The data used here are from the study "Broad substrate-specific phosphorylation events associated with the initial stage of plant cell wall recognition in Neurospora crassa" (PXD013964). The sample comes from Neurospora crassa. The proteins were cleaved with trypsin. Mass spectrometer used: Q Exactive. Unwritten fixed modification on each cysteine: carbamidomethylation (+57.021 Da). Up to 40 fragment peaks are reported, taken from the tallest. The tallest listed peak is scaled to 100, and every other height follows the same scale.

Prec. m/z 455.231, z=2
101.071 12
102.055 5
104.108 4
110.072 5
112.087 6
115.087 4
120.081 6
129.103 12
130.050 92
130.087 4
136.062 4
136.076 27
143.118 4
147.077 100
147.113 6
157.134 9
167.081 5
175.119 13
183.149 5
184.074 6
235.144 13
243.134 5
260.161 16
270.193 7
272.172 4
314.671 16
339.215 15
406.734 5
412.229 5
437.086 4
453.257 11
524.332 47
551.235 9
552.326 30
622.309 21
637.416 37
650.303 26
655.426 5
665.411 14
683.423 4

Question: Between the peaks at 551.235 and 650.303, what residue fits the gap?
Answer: Gap: 99.068 | Match: valine (V) | Residue mass: 99.068

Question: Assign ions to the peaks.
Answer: [(147.077, "y1+"), (260.161, "y2+"), (270.193, "b2+"), (551.235, "b5+"), (650.303, "b6+"), (130.050, "y1-NH3+"), (243.134, "y2-NH3+"), (339.215, "b3-H3PO4+"), (453.257, "b5-H3PO4+"), (552.326, "b6-H3PO4+"), (665.411, "b7-H3PO4+"), (622.309, "a6+"), (101.071, "Q immonium"), (112.087, "R-NH3 immonium")]

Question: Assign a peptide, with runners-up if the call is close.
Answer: {"RLS(ph)GGVLQ": "near certain"}

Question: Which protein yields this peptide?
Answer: pH-response transcription factor pacc-1 (pacc-1, Q7RVQ8), residues 491 to 498.

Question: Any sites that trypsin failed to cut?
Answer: Yes; the enzyme missed 1, after R1.